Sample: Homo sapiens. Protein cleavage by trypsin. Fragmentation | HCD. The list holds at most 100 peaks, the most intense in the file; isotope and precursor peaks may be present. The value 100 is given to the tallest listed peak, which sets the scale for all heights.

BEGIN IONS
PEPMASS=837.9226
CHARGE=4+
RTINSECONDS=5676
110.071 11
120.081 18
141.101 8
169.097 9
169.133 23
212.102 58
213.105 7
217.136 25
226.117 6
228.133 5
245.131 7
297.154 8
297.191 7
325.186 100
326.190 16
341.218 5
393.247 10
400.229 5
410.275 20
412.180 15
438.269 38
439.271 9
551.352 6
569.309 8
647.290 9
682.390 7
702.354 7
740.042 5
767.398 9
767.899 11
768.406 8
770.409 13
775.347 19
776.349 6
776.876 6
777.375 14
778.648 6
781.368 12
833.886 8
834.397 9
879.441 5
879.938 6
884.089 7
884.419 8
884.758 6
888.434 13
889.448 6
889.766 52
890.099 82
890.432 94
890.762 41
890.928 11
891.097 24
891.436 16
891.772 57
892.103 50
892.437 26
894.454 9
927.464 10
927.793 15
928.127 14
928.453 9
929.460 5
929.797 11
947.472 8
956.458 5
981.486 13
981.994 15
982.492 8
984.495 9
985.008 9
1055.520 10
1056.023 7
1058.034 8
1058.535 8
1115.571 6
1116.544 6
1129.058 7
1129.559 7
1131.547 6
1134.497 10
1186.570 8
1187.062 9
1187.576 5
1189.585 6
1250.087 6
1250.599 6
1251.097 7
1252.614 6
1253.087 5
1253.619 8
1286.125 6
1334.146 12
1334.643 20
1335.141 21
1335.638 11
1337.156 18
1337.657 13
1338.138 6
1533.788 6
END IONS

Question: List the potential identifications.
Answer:
1. LMPNLLPAGADFFGFSHPAIHNLIQSC(+57.02)PGAR: 99%

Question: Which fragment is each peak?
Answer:
* 110.07 = imm. H
* 120.08 = imm. F
* 217.14 = a2
* 226.12 = PAG internal
* 245.13 = b2
* 297.15 = PAGA internal
* 325.19 = PNL internal
* 326.19 = PNL internal isotope
* 341.22 = NLL internal
* 400.23 = y4
* 412.18 = PAGAD internal
* 438.27 = PNLL internal
* 439.27 = PNLL internal isotope
* 569.31 = b5
* 647.29 = y6
* 682.39 = b6
* 767.40 = y14 2+
* 767.90 = y14 2+ isotope
* 768.41 = y14 2+ 2nd isotope
* 775.35 = y7
* 776.35 = y7 isotope
* 879.44 = y16 2+
* 879.94 = y16 2+ isotope
* 888.43 = y8
* 889.77 = y25 3+
* 890.10 = y25 3+ isotope
* 890.43 = y25 3+ 2nd isotope
* 890.76 = y25 3+ 3rd isotope
* 927.46 = y26 3+
* 927.79 = y26 3+ isotope
* 928.13 = y26 3+ 2nd isotope
* 928.45 = y26 3+ 3rd isotope
* 981.49 = y18 2+
* 981.99 = y18 2+ isotope
* 982.49 = y18 2+ 2nd isotope
* 984.50 = y9-NH3
* 1115.57 = y10
* 1250.09 = y23 2+
* 1250.60 = y23 2+ isotope
* 1251.10 = y23 2+ 2nd isotope
* 1252.61 = y11
* 1253.62 = y11 isotope
* 1334.15 = y25 2+
* 1334.64 = y25 2+ isotope
* 1335.14 = y25 2+ 2nd isotope
* 1335.64 = y25 2+ 3rd isotope
* 1533.79 = y14